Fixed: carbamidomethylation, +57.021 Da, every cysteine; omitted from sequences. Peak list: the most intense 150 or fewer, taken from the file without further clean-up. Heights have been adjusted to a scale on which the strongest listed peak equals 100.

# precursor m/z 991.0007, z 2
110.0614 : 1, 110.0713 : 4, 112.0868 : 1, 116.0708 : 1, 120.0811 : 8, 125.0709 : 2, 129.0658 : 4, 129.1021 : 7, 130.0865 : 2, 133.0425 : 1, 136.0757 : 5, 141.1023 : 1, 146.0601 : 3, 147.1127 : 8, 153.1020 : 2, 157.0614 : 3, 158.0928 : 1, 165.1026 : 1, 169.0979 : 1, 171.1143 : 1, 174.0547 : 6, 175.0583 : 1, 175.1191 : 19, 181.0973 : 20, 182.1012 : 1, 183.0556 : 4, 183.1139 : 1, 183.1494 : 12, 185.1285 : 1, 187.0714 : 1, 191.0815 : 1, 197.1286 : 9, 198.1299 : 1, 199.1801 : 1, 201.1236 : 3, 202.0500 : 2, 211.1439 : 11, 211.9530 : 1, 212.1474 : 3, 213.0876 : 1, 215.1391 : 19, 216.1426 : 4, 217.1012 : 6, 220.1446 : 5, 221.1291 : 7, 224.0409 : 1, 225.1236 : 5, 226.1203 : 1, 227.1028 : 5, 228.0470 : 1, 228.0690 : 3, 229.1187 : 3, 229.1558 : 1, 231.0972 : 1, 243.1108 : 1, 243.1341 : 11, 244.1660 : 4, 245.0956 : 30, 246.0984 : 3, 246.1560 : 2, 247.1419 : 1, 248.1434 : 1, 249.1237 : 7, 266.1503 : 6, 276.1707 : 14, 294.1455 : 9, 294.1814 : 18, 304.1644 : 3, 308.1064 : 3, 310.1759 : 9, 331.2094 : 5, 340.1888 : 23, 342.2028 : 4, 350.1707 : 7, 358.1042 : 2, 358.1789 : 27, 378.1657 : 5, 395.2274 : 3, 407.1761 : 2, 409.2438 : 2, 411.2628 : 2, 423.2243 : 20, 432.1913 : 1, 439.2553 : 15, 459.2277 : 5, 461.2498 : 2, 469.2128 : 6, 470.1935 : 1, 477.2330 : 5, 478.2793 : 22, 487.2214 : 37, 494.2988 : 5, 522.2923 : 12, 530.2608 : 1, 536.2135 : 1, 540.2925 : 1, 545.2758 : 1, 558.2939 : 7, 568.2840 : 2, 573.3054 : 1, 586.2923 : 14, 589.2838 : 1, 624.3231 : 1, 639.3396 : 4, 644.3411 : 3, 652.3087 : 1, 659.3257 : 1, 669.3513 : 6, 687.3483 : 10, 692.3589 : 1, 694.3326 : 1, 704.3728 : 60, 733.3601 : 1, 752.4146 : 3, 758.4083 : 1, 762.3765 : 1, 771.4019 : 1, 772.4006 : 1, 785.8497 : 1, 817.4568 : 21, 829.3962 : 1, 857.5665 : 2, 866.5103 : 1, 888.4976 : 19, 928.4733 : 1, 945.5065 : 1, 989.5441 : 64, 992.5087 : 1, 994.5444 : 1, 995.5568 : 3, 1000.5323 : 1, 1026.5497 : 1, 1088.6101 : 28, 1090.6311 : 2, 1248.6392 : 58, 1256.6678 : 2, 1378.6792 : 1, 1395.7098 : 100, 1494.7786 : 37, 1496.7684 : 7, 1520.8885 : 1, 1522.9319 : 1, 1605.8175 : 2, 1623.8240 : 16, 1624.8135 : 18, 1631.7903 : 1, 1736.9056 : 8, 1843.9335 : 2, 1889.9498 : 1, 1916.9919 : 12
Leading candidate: M[Oxidation]PLEVFCVTALPEFGVR - 99%
Modified residues: oxidation on M1; Elemental formula: C90H141N21O25S2; Monoisotopic mass: 1979.9849 Da; Share of listed intensity explained: 71%; Bond coverage: 12 of 16; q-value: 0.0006; Residues whose order the peaks leave open: M1-P2, V8-T9, P12-E13, G15-V16
Labelled peaks: [(175.12, "y1+"), (331.21, "y3+"), (478.28, "y4+"), (704.37, "y6+"), (817.46, "y7+"), (888.50, "y8+"), (1088.61, "y10+"), (1248.64, "y11+"), (1395.71, "y12+"), (1494.78, "y13+"), (1623.82, "y14+"), (1736.91, "y15+"), (245.10, "b2+"), (358.18, "b3+"), (487.22, "b4+"), (586.29, "b5+"), (733.36, "b6+"), (158.09, "y1-NH3+"), (461.25, "y4-NH3+"), (687.35, "y6-NH3+"), (1378.68, "y12-NH3+"), (1605.82, "y14-H2O+"), (181.10, "b2-CH4SO+"), (294.18, "b3-CH4SO+"), (423.22, "b4-CH4SO+"), (469.21, "b4-H2O+"), (522.29, "b5-CH4SO+"), (568.28, "b5-H2O+"), (829.40, "b7-CH4SO+"), (217.10, "a2+"), (459.23, "a4+"), (558.29, "a5+"), (183.11, "int VT-H2O"), (183.15, "int PL-CO"), (185.13, "int AL"), (201.12, "int VT"), (211.14, "int PL"), (215.14, "int LE-CO"), (225.12, "int LE-H2O"), (227.10, "int PE"), (229.12, "int EV"), (243.13, "int LE"), (247.14, "int VF"), (304.16, "int FGV"), (308.11, "int FC"), (340.19, "int PLE"), (342.20, "int LEV"), (407.18, "int VFC"), (432.19, "int CVTA"), (439.26, "int PLEV"), (530.26, "int PEFGV"), (112.09, "immonium R-NH3"), (120.08, "immonium F"), (133.04, "immonium C(cam)"), (182.10, "b2-CH4SO+ isotope"), (212.15, "int PL isotope"), (216.14, "int LE-CO isotope"), (246.10, "b2+ isotope"), (1624.81, "y14+ isotope")]

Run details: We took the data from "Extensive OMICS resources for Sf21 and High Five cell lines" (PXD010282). The study's record names Spodoptera frugiperda and Trichoplusia ni. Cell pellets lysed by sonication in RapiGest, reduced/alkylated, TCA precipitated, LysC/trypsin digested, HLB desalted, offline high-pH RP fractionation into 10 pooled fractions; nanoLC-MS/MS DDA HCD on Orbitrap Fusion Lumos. Experimental condition: strain: Sf21; material: cells; extract: tryptic peptides, high pH reversed-phase prefractionated; method: MaxQuant Andromeda peak list, HCD FTMS. Proteolysis was carried out with trypsin. Charge deconvolution was applied to those fragments whose charge was readable.